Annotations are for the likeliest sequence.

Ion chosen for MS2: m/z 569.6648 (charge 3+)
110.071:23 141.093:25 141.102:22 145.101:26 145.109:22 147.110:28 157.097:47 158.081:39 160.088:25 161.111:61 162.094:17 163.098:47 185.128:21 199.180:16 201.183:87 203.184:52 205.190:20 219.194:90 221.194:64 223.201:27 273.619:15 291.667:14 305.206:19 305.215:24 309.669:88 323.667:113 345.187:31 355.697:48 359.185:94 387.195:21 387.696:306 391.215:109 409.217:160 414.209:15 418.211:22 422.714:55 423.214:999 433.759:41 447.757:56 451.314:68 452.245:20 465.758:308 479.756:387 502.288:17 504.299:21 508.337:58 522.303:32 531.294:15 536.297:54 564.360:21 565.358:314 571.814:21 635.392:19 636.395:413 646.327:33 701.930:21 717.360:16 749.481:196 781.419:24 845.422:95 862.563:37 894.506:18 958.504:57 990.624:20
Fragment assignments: {"y(1)": 451.314, "y(2)": 508.337, "y(3)": 565.358, "y(4)": 636.395, "y(5)": 749.481, "y(6)": 862.563, "y(8)": 990.624, "b(1)": 452.245, "b(3)": 646.327, "b(3)++": 323.667, "b(4)": 717.360, "b(4)++": 359.185, "b(5)++": 387.696, "b(6)": 845.422, "b(6)++": 423.214, "b(7)": 958.504, "b(7)++": 479.756, "b(8)++": 536.297, "b(9)++": 571.814, "b(6)-CH4SO": 781.419, "b(6)-H2O++": 414.209, "b(7)-CH4SO": 894.506, "int(AI)": 185.128, "Imm-H": 110.071, "whole tag": 305.215}
First choice: [iTRAQ8plex]-M[Oxidation]GHAGAIIAGGK[iTRAQ8plex]
Match confidence: near certain, 99%
Precursor mass error: -1.9 ppm
Bond coverage: 10 of 11
Precursor neutral mass: 1705.973 Da
Stretches of unproven order: G2-H3

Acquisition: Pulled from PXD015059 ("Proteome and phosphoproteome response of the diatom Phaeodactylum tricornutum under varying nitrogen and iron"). The sample was obtained from Phaeodactylum tricornutum. Acquisition was done on LTQ Orbitrap Velos.